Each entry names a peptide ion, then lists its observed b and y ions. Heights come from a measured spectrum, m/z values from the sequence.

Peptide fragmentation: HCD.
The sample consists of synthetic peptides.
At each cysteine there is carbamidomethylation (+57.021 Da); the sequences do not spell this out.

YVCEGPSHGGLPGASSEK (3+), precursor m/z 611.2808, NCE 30
147.113	5	y1
263.139	17	b2
276.155	2	y2
338.169	10	y7(2+)
363.187	4	y3
423.170	4	b3
450.219	5	y4
520.262	5	y11(2+)
521.257	1	y5
578.278	4	y6
612.304	6	y13(2+)
640.815	33	y14(2+)
675.331	27	y7
705.336	14	y15(2+)
785.352	100	y16(2+)
788.415	2	y8
834.886	15	y17(2+)
845.436	3	y9
902.458	13	y10
1039.517	2	y11
1157.504	2	b11

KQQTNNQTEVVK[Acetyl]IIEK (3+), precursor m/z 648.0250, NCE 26
147.113	19	y1
257.161	4	b2
276.155	14	y2
336.718	3	y5(2+)
357.680	22	b6(2+)
385.219	14	b3
386.252	14	y6(2+)
389.239	20	y3
421.709	24	b7(2+)
435.787	16	y7(2+)
472.233	30	b8(2+)
486.267	4	b4
502.324	22	y4
536.755	12	b9(2+)
586.289	11	b10(2+)
600.310	13	b5
672.429	67	y5
714.353	16	b6
720.876	8	b12(2+)
771.497	100	y6
842.411	27	b7
870.566	95	y7
943.459	9	b8
999.608	71	y8
1072.502	20	b9
1100.656	41	y9
1171.570	12	b10

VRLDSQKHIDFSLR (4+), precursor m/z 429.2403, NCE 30
175.119	67	y1
288.203	25	y2
369.261	8	b3
375.235	100	y3
398.219	17	b10(3+)
482.770	17	b8(2+)
484.288	50	b4
522.303	92	y4
571.320	8	b5
596.825	25	b10(2+)
637.330	92	y5
673.347	8	y11(2+)
699.378	17	b6
827.473	33	b7

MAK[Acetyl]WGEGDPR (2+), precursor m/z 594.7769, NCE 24
175.119	4	y1
203.085	4	b2
272.172	100	y2
373.190	60	b3
444.220	5	y4
493.738	16	y8(2+)
529.257	6	y9(2+)
559.270	14	b4
573.263	4	y5
616.291	4	b5
630.284	35	y6
745.334	5	b6
816.363	50	y7
917.382	20	b8
986.469	8	y8
1057.506	4	y9

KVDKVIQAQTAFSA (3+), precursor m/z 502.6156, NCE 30
177.087	100	y2
324.155	8	y3
343.198	6	b3
441.774	6	b8(2+)
471.293	5	b4
505.803	10	b9(2+)
556.327	19	b10(2+)
570.361	9	b5
591.846	25	b11(2+)
665.380	8	b12(2+)
683.445	7	b6
811.504	5	b7
882.541	6	b8
1010.599	4	b9
1182.684	4	b11

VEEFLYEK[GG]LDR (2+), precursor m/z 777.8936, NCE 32
175.119	15	y1
229.118	47	b2
290.146	7	y2
358.161	31	b3
403.230	7	y3
505.229	8	b4
645.368	20	y4
774.410	39	y5
937.474	100	y6
1050.558	61	y7
1197.626	35	y8
1326.669	33	y9
1455.711	5	y10

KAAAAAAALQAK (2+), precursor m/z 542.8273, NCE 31
147.113	30	y1
200.139	41	b2
218.150	41	y2
271.176	25	b3
313.685	5	b8(2+)
342.214	36	b4
346.208	21	y3
370.227	14	b9(2+)
413.251	29	b5
434.256	7	b10(2+)
459.293	18	y4
469.775	4	b11(2+)
484.288	20	b6
530.330	27	y5
555.325	14	b7
601.367	39	y6
626.362	32	b8
672.404	68	y7
739.446	27	b9
743.441	66	y8
814.478	46	y9
867.505	18	b10
885.515	100	y10
938.542	12	b11
956.552	86	y11

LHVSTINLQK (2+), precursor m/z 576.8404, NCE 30
147.113	7	y1
251.150	100	b2
275.171	7	y2
350.219	33	b3
383.216	3	b7(2+)
388.255	6	y3
437.251	2	b4
439.758	1	b8(2+)
502.298	9	y4
520.298	64	y9(2+)
538.298	2	b5
615.382	5	y5
651.382	3	b6
716.430	6	y6
765.425	12	b7
803.462	54	y7
878.509	6	b8
902.531	77	y8
1006.568	2	b9
1039.589	1	y9

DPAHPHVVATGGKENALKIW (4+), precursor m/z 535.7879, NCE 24
205.097	50	y1
318.181	10	y2
328.151	20	b6(2+)
377.685	60	b7(2+)
421.183	20	b4
427.219	50	b8(2+)
462.738	20	b9(2+)
558.314	20	y10(2+)
573.990	60	y16(3+)
608.838	30	y11(2+)
619.676	20	y17(3+)
643.355	30	y18(3+)
644.356	100	y12(2+)
646.018	10	b19(3+)
655.295	30	b6
693.891	50	y13(2+)
754.363	20	b7